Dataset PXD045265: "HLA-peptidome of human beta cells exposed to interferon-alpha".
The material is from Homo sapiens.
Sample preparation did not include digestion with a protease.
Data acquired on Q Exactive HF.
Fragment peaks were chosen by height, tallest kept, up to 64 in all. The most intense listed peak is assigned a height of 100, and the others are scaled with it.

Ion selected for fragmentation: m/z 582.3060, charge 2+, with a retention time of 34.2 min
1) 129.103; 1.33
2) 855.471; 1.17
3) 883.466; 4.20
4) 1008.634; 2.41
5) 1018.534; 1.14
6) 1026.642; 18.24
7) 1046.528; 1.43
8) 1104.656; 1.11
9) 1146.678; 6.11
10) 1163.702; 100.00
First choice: KERPDTGVYV 60% / other 40%
Marked peaks:
* 855.471 = a8
* 883.466 = b8
* 1018.534 = a9
* 1046.528 = b9